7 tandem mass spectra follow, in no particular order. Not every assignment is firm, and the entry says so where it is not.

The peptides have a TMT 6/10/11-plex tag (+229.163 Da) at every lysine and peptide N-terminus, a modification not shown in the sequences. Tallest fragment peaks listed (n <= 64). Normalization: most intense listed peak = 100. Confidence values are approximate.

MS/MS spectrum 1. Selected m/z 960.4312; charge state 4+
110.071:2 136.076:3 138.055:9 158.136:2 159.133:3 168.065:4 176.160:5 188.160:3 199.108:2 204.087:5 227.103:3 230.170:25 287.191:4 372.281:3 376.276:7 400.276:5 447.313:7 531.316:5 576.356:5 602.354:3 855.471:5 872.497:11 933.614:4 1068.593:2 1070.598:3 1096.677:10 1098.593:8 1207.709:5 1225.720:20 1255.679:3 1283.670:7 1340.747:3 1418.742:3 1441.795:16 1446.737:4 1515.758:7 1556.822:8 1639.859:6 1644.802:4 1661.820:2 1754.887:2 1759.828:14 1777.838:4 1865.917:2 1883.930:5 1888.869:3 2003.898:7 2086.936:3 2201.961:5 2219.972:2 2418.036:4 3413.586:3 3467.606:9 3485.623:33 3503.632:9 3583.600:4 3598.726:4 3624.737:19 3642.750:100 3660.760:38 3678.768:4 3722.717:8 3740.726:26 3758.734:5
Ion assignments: 136.076 Y immonium | 230.170 cleaved tag | 287.191 b1 | 372.281 a2 | 376.276 y1 | 400.276 b2 | 447.313 y2 | 531.316 b3 | 576.356 y3 | 602.354 b4 | 855.471 b7-17 | 872.497 b7 | 933.614 y4 | 1070.598 a9 | 1096.677 y5 | 1098.593 b9 | 1207.709 y6-18 | 1225.720 y6 | 1255.679 a11 | 1283.670 b11 | 1340.747 y7 | 1418.742 a12 | 1441.795 y8 | 1446.737 b12 | 1515.758 b13-98 | 1556.822 y9 | 1639.859 y10-98 | 1644.802 b14-98 | 1754.887 y11-98 | 1759.828 b15-98 | 1883.930 y12-98 | 1888.869 b16-98 | 2003.898 b17-98
Proposed peptide: GLMAGGRPEGQYS[Phospho]EDEDT[Phospho]DTDEYKEAK (firm)
Matched intensity: 41%
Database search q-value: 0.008
Protein match: Chaperone Ric-8A (RIC8A, Q9NPQ8)
Species: Homo sapiens

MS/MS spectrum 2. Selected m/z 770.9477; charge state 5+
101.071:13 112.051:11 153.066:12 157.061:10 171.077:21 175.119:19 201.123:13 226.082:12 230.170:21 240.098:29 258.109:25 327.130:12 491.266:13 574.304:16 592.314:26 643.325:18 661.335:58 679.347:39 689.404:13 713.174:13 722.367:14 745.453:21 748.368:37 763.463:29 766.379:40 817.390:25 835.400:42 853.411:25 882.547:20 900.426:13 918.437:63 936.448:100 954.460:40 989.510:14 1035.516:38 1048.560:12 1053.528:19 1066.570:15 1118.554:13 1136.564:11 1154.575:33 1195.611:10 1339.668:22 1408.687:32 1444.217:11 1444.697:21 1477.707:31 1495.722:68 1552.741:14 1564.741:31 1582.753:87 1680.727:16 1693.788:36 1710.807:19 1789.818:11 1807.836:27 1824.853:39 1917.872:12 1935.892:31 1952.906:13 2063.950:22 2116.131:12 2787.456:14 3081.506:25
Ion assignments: 101.071 Q immonium | 175.119 y1 | 201.123 int(TV) | 230.170 cleaved tag | 240.098 int(EQ-18) | 258.109 int(EQ) | 491.266 b3 | 574.304 b4-18 | 592.314 b4 | 661.335 b5-18 | 679.347 b5 | 745.453 y5-18 | 748.368 b6-18 | 763.463 y5 | 766.379 b6 | 835.400 b7-18 | 853.411 b7 | 936.448 b8-18 | 954.460 b8 | 1035.516 b9-18 | 1048.560 y8-18 | 1053.528 b9 | 1066.570 y8 | 1136.564 b10-18 | 1154.575 b10 | 1195.611 y9 | 1339.668 y11 | 1408.687 y12-98 | 1495.722 y13-98 | 1582.753 y14-98 | 1680.727 y14 | 1710.807 y15-98 | 1789.818 b33-98^2 | 1824.853 y16-98 | 1952.906 y17-98
Proposed peptide: SSSTSSSTVTSSAGSEQQNQSSS[Phospho]GSESTDKGSSR (good)
Matched intensity: 65%
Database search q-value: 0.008
Protein match: RING1 and YY1-binding protein (RYBP, Q8N488)
Species: Homo sapiens

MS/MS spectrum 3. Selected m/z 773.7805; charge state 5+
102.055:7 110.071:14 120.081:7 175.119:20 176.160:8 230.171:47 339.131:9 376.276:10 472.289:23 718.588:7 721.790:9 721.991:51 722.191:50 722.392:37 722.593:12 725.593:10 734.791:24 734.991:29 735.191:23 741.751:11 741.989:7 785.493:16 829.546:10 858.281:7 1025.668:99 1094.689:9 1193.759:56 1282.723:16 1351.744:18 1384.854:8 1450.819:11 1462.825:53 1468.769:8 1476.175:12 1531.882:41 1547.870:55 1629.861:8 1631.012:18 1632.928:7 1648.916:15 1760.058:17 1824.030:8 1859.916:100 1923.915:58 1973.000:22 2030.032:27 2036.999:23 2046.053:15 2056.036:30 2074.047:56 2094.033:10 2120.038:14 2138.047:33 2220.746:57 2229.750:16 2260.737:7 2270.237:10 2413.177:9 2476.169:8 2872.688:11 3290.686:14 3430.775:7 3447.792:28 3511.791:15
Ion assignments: 102.055 E immonium | 175.119 y1 | 230.171 cleaved tag | 472.289 y4 | 785.493 b3-64 | 829.546 y5 | 1025.668 y7 | 1094.689 y8-98 | 1193.759 y9-98 | 1629.861 y13-98 | 1859.916 b12-64 | 1923.915 b12 | 1973.000 b13-64 | 2036.999 b13 | 2046.053 y17-98 | 2074.047 b14-64 | 2120.038 b14-18 | 2138.047 b14 | 2476.169 b18-98
Proposed peptide: M[Oxidation]KDNEEREQSSDLTPS[Phospho]GDVS[Phospho]PVKPLSR (fair) or M[Oxidation]KDNEEREQSSDLT[Phospho]PSGDVS[Phospho]PVKPLSR (speculative)
Protein match: Microprocessor complex subunit DGCR8 (DGCR8, Q8WYQ5)
Species: Homo sapiens

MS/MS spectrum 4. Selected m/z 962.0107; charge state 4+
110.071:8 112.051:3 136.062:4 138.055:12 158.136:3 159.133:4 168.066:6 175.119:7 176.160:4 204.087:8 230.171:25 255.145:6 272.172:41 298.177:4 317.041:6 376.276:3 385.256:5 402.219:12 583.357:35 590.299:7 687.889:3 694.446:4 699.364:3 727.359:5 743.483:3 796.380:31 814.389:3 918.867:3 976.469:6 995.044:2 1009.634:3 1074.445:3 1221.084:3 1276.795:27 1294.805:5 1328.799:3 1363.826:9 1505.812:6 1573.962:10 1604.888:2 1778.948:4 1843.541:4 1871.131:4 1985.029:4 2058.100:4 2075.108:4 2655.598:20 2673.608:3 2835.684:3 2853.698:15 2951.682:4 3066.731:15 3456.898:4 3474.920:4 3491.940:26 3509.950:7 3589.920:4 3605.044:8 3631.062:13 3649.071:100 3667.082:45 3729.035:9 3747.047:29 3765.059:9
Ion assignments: 110.071 H immonium | 175.119 y1 | 230.171 cleaved tag | 255.145 y2-17 | 272.172 y2 | 298.177 int(SPL) | 385.256 y3 | 402.219 b2 | 583.357 y5 | 590.299 b4 | 687.889 y10^2 | 699.364 a5 | 727.359 b5 | 796.380 b6-98 | 995.044 b16-98^2 | 1009.634 y7-98 | 1074.445 b8-18 | 1276.795 y10-98 | 1363.826 y11-98 | 1505.812 b11-98 | 1573.962 y13-98 | 1604.888 b12-98 | 1778.948 b14-98 | 1871.131 y16-98 | 2655.598 y22-98 | 2853.698 y24-98 | 2951.682 y24
Proposed peptide: GDTSHS[Phospho]PTPGKVSSPLSPLSPGIKS[Phospho]PTIPR (fair) or GDTSHSPT[Phospho]PGKVSSPLSPLSPGIKS[Phospho]PTIPR (speculative)
Protein match: CTTNBP2 N-terminal-like protein (CTTNBP2NL, Q9P2B4)
Species: Homo sapiens

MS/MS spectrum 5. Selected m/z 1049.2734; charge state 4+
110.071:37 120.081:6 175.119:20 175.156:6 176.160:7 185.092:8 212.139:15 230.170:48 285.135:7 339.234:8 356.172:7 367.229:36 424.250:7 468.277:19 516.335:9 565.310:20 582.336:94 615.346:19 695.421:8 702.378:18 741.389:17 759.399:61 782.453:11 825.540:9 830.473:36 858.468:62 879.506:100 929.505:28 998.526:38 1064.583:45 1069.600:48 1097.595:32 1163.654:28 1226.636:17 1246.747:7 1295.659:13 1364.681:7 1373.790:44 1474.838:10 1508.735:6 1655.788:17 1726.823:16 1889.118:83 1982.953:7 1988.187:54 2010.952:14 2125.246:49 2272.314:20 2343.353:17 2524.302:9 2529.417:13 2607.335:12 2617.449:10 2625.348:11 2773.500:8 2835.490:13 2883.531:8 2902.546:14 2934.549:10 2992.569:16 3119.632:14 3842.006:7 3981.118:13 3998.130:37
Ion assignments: 110.071 H immonium | 120.081 F immonium | 175.119 y1 | 185.092 int(PS) | 230.170 cleaved tag | 285.135 int(FH) | 339.234 a1 | 356.172 int(AFH) | 367.229 b1 | 468.277 b2 | 516.335 int(GKT) | 565.310 y6-17 | 582.336 y6 | 615.346 b3 | 695.421 y7 | 702.378 b4 | 741.389 b5-18 | 759.399 b5 | 782.453 y8 | 830.473 a6 | 858.468 b6 | 879.506 y9 | 929.505 b7 | 998.526 b8-98 | 1064.583 y11 | 1097.595 b9-98 | 1163.654 y12 | 1226.636 b10-98 | 1373.790 y14 | 1474.838 y15 | 1889.118 y17 | 1988.187 y18 | 2125.246 y19 | 2272.314 y20 | 2343.353 y21 | 2529.417 y23
Proposed peptide: HTFSGVAS[Phospho]VESSS[Phospho]GEAFHVGKTPIVGQPSIPGGPVR (speculative) or HTFSGVASVESS[Phospho]S[Phospho]GEAFHVGKTPIVGQPSIPGGPVR (speculative) or HTFSGVASVES[Phospho]SS[Phospho]GEAFHVGKTPIVGQPSIPGGPVR (speculative) or HTFSGVAS[Phospho]VESS[Phospho]SGEAFHVGKTPIVGQPSIPGGPVR (speculative)

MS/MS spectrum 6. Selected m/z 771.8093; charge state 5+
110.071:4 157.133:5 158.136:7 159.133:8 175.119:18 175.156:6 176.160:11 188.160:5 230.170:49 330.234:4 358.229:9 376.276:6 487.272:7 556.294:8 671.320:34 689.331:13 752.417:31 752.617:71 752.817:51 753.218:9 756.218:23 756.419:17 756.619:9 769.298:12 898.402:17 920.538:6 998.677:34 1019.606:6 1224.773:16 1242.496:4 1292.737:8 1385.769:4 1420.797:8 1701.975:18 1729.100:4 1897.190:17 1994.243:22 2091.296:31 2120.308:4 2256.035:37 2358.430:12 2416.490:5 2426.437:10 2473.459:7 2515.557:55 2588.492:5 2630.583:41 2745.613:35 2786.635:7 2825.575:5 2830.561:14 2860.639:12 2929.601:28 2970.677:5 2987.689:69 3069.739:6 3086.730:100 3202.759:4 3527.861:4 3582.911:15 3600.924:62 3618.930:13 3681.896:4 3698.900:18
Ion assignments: 175.119 y1 | 230.170 cleaved tag | 330.234 a1 | 358.229 b1 | 487.272 b2 | 556.294 b3-98 | 671.320 b4-98 | 769.298 b4 | 920.538 y6 | 1019.606 y7 | 1242.496 b9-98 | 1292.737 y10 | 1420.797 y11 | 1701.975 y14 | 2416.490 y16 | 2515.557 y17 | 2630.583 y18 | 2745.613 y19 | 2860.639 y20 | 3086.730 y22 | 3582.911 b25-98
Proposed peptide: QES[Phospho]DPEDDDVKKPALQSSVVATSKER (firm)
Matched intensity: 38%
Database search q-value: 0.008
Protein match: Pinin (PNN, Q9H307)
Species: Homo sapiens

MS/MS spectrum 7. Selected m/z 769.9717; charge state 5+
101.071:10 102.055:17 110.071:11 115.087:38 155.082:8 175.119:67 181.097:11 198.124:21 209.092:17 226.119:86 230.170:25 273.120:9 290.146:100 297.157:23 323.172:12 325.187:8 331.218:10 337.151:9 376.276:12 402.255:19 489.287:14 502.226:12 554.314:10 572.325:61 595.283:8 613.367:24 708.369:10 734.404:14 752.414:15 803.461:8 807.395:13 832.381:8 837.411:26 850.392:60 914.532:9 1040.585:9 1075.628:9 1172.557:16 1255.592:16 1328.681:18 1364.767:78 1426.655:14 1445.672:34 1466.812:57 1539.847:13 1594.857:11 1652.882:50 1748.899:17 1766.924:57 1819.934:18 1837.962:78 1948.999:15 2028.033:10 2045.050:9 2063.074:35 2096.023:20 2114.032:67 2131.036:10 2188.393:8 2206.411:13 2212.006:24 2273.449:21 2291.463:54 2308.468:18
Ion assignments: 101.071 Q immonium | 102.055 E immonium | 175.119 y1 | 230.170 cleaved tag | 273.120 y2-17 | 290.146 y2 | 297.157 int(PQA) | 323.172 int(PPQ) | 325.187 int(PQV) | 331.218 b1 | 402.255 b2 | 489.287 b3 | 502.226 y4 | 572.325 b4-98 | 850.392 b6-98 | 1040.585 y9 | 1172.557 y33^3 | 1364.767 y12 | 1594.857 y14 | 1748.899 y16-17 | 1819.934 y17-17 | 2045.050 y19-17
Proposed peptide: TAST[Phospho]PT[Phospho]PPQTGGGLEPQANGETPQVAVIVRPDDR (good)
Matched intensity: 38%
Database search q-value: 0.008
Protein match: Eukaryotic translation initiation factor 4 gamma 1 (EIF4G1, Q04637)
Species: Homo sapiens

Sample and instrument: The biological material was derived from Homo sapiens. Digestion protease: trypsin. Acquisition was done on Q Exactive HF-X. The software merged each recognised isotope cluster into one peak at charge 1.